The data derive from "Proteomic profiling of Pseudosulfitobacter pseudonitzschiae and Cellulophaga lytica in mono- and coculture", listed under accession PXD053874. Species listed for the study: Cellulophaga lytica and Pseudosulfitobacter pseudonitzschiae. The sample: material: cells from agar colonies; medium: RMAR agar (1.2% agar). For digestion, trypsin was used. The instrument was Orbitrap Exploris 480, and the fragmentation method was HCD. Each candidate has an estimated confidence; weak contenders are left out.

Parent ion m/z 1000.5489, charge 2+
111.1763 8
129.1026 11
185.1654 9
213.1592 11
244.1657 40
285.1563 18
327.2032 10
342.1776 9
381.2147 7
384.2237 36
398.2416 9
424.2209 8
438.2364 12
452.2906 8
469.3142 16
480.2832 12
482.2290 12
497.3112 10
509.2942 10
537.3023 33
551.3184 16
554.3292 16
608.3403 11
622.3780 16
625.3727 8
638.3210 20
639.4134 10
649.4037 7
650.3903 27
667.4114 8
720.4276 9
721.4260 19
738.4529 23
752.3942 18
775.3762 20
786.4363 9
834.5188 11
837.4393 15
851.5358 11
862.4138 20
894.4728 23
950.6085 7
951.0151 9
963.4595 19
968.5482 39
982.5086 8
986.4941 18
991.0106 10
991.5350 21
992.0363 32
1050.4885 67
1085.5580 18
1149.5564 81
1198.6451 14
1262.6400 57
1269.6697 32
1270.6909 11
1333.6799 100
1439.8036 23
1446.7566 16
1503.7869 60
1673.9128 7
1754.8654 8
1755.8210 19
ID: VLNGLGIAIVSTSHGVM(ox)TSK
Est. probability: 99%
Other contenders: none found
Modifications: oxidation on M17
Calculated mass: 1999.0772 Da
Mass error: +3.0 ppm
Species: Cellulophaga lytica
Neutral mass: 1999.083 Da
Residues whose order the peaks leave open: G15-V16, M17-K20
Matched peaks: 129.1026 [y1-H2O]; 185.1654 [a2]; 213.1592 [b2]; 285.1563 [internal LNG]; 327.2032 [b3]; 342.1776 [internal NGLG]; 384.2237 [b4]; 398.2416 [internal LNGL]; 469.3142 [a5]; 480.2832 [b5-NH3]; 482.2290 [y4]; 497.3112 [b5]; 537.3023 [b6-NH3]; 554.3292 [b6]; 638.3210 [y6]; 649.4037 [b7-H2O]; 650.3903 [b7-NH3]; 667.4114 [b7]; 721.4260 [b8-NH3]; 738.4529 [b8]; 752.3942 [y15²⁺]; 775.3762 [y7]; 834.5188 [b9-NH3]; 837.4393 [y17²⁺]; 851.5358 [b9]; 862.4138 [y8]; 894.4728 [y18²⁺]; 950.6085 [b10]; 951.0151 [y19²⁺]; 963.4595 [y9]; 968.5482 [p-CH4SO²⁺]; 986.4941 [y10-CH4SO]; 991.5350 [p-H2O²⁺]; 992.0363 [p-NH3²⁺]; 1050.4885 [y10]; 1085.5580 [y11-CH4SO]; 1149.5564 [y11]; 1198.6451 [y12-CH4SO]; 1262.6400 [y12]; 1333.6799 [y13]; 1446.7566 [y14]; 1503.7869 [y15]; 1673.9128 [y17]